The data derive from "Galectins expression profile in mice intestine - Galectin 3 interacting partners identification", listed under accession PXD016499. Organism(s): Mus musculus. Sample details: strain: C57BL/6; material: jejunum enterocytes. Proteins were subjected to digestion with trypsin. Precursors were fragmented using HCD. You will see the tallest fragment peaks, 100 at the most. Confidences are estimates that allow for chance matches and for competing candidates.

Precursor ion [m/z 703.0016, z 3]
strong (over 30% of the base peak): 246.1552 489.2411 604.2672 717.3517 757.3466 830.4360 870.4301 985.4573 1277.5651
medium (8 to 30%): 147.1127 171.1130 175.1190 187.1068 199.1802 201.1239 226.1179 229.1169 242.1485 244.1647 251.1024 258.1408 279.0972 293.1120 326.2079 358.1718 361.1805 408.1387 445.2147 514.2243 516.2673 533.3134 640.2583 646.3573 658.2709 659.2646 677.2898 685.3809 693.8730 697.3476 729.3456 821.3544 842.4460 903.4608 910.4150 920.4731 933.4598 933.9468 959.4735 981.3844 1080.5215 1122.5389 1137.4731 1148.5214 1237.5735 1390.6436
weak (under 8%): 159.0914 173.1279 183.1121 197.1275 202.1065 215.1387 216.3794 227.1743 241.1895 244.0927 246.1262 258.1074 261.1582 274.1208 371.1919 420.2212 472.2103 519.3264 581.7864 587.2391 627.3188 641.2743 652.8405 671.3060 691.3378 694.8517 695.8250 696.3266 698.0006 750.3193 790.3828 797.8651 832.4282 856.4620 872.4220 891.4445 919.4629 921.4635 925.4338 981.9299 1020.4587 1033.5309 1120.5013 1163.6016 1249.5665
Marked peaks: {"175.12": "y1", "246.16": "y2", "361.18": "y3", "489.24": "y4", "604.27": "y5", "717.35": "y6", "830.44": "y7", "959.47": "y8", "1122.54": "y9", "1237.57": "y10", "514.22": "b4", "658.27": "b6", "757.35": "b7", "870.43": "b8", "985.46": "b9", "1148.52": "b10", "1277.57": "b11", "1390.64": "b12", "695.83": "b12++", "472.21": "y4-NH3", "587.24": "y5-NH3", "910.42": "y16-H2O++", "1249.57": "a11", "187.11": "internal SV", "199.18": "internal LI-CO", "201.12": "internal ID-CO", "227.17": "internal LI", "229.12": "internal ID", "244.09": "internal DQ", "251.10": "internal DY-CO", "279.10": "internal DY", "293.11": "internal YE", "408.14": "internal DYE", "696.33": "b12++ M+1"}
Top candidate: [+42.0106]-RAEDGSVIDYELIDQDAR 0.40